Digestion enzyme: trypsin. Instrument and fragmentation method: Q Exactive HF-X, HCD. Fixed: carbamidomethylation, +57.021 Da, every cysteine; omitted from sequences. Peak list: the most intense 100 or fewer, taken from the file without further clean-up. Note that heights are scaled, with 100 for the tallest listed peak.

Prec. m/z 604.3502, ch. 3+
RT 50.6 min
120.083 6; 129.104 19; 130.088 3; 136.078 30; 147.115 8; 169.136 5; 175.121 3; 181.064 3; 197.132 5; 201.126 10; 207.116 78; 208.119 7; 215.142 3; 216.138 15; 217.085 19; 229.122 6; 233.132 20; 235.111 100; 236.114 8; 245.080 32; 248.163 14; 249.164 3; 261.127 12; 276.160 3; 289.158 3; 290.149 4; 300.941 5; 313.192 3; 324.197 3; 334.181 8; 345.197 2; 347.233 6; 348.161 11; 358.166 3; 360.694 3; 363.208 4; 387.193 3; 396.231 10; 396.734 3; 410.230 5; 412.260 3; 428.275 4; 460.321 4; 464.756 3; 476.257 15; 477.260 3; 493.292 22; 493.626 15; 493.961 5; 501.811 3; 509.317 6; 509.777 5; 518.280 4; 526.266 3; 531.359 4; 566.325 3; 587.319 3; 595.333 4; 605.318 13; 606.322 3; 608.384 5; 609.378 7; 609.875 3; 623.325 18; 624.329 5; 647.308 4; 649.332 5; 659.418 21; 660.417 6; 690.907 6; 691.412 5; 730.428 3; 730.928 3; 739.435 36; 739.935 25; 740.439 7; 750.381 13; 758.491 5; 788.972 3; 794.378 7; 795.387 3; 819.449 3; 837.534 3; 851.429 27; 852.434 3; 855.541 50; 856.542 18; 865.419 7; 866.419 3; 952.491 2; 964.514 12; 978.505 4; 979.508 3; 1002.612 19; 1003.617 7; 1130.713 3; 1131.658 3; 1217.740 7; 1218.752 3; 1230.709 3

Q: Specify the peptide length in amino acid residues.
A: Number of residues: 17.

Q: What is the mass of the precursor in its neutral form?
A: First m/z − 1.00728, then × 3: 1810.029 Da.

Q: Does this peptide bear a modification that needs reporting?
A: None to report.

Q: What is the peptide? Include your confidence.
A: AYVPYSKFPVGAALVTK (prob. 99%)

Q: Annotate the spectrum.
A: 120.083 immonium F, 129.104 y1-18, 130.088 y1-17, 136.078 immonium Y, 147.115 y1, 169.136 VP-28 internal, 197.132 VP internal, 201.126 VT internal, 207.116 a2, 208.119 a2 isotope, 216.138 SK internal, 233.132 PY-28 internal, 235.111 b2, 236.114 b2 isotope, 248.163 y2, 249.164 y2 isotope, 261.127 PY internal, 313.192 GAAL internal, 334.181 b3, 345.197 SKF-18 internal, 347.233 y3, 348.161 PYS internal, 363.208 SKF internal, 396.231 PVGAA internal, 428.275 y9^2, 460.321 y4, 476.257 PYSK internal, 477.260 PYSK internal isotope, 493.292 y10-17^2, 501.811 y10^2, 509.317 PVGAAL internal, 518.280 b9-18^2, 531.359 y5, 609.378 y12^2, 609.875 y12^2 isotope, 623.325 PYSKF internal, 624.329 PYSKF internal isotope, 659.418 y7, 660.417 y7 isotope, 690.907 y13^2, 691.412 y13^2 isotope, 730.428 y14-18^2, 730.928 y14-17^2, 739.435 y14^2, 739.935 y14^2 isotope, 740.439 y14^2 2nd isotope, 758.491 y8, 788.972 y15^2, 837.534 y9-18, 855.541 y9, 856.542 y9 isotope, 1002.612 y10, 1003.617 y10 isotope, 1130.713 y11, 1217.740 y12, 1218.752 y12 isotope
Probable second peptide in the scan: EVIAFEIDDR (2+, m/z 603.81): 175.121 y1, 229.122 b2, 290.149 y2, 647.308 y5, 794.378 y6, 865.419 y7, 978.505 y8